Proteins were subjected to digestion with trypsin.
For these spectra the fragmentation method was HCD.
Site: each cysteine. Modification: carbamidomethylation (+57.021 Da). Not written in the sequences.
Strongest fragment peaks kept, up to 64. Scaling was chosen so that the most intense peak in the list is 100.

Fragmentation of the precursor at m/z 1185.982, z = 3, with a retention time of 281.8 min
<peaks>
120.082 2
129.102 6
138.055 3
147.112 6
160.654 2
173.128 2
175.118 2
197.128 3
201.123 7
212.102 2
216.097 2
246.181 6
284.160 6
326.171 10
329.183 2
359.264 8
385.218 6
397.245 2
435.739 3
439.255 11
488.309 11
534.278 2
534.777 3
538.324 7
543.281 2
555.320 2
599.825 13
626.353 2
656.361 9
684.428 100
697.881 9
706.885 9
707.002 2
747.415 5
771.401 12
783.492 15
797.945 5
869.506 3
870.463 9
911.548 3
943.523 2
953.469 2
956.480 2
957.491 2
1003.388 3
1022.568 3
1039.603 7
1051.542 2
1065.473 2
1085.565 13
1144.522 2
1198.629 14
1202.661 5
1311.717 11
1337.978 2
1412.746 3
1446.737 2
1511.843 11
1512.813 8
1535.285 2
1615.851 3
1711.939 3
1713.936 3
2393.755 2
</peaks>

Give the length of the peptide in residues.
32 residues.

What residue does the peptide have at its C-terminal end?
K = lysine.

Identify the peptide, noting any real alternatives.
* RIDGLTDVSQIITVTVQTGLDQYQQVPVEIVK (99%)

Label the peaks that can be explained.
129.102 [y1-H2O], 147.112 [y1], 173.128 [int(TV-CO)], 197.128 [int(VP)], 201.123 [int(TV)], 216.097 [int(SQ)], 246.181 [y2], 326.171 [int(PVE)], 359.264 [y3], 385.218 [b3], 435.739 [b8++], 439.255 [int(PVEI)], 488.309 [y4], 534.278 [b10-H2O++], 534.777 [b10-NH3++], 538.324 [int(PVEIV)], 543.281 [b10++], 555.320 [b5], 599.825 [b11++], 656.361 [b6], 684.428 [y6], 697.881 [b13-H2O++], 706.885 [b13++], 747.415 [b14-H2O++], 771.401 [b7], 783.492 [y7], 797.945 [b15-H2O++], 870.463 [b8], 911.548 [y8], 957.491 [b9], 1022.568 [y9-NH3], 1039.603 [y9], 1085.565 [b10], 1198.629 [b11], 1202.661 [y10], 1311.717 [b12], 1412.746 [b13], 1511.843 [b14], 1615.851 [y14], 1711.939 [b16]

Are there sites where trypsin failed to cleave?
Yes, 1; the enzyme did not cut after R1.